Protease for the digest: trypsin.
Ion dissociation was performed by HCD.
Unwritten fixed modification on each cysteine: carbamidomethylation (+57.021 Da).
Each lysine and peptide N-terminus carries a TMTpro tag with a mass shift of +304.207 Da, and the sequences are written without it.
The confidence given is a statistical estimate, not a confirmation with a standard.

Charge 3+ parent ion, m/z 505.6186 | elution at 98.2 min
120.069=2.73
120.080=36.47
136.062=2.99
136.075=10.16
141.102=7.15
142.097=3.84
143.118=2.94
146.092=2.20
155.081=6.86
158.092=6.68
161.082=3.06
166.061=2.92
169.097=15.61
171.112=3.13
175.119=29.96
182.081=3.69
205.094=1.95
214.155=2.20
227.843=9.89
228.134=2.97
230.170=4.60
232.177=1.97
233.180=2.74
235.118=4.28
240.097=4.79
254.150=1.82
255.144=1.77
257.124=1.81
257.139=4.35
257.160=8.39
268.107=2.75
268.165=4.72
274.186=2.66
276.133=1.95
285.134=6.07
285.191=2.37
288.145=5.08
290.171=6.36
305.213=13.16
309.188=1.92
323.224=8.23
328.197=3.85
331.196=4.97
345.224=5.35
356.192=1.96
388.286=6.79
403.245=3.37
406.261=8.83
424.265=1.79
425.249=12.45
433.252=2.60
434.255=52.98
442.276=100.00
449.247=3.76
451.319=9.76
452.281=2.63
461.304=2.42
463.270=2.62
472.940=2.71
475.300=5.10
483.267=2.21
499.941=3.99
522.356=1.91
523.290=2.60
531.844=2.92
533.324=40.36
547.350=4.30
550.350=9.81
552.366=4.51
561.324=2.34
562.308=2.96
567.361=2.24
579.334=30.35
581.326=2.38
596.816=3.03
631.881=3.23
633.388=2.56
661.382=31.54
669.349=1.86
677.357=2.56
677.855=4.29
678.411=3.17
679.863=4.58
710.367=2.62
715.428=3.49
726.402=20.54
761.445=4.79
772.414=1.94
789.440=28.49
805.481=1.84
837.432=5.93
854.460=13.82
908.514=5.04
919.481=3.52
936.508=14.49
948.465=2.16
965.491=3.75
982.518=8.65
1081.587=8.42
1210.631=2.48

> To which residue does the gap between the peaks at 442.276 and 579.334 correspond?
Taking the difference yields 137.058, in agreement with histidine (H), residue mass 137.059.

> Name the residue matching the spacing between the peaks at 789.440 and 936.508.
Here the gap is 147.068, a match for phenylalanine (F) with its residue mass of 147.068.

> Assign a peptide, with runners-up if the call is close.
1) EVQQFHPAVR 0.99

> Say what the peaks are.
175.119,y1
274.186,y2
345.224,y3
442.276,y4
579.334,y5
290.171,y5(2+)
726.402,y6
854.460,y7
982.518,y8
1081.587,y9
434.255,b1
533.324,b2
661.382,b3
789.440,b4
936.508,b5
158.092,y1-NH3
257.160,y2-NH3
328.197,y3-NH3
424.265,y4-H2O
425.249,y4-NH3
562.308,y5-NH3
837.432,y7-NH3
965.491,y8-NH3
772.414,b4-NH3
919.481,b5-NH3
406.261,a1
633.388,a3
761.445,a4
908.514,a5
499.941,p-NH3(3+)
141.102,internal-PA-CO
143.118,internal-AV-CO
169.097,internal-PA
171.112,internal-AV
228.134,internal-VQ
235.118,internal-HP
257.124,internal-QQ
257.139,internal-FH-CO
268.165,internal-PAV
276.133,internal-QF
285.134,internal-FH
356.192,internal-VQQ
120.080,immonium F
305.213,tag ion

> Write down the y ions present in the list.
y1, y2, y3, y4, y5, y6, y7, y8 and y9.

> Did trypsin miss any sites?
None.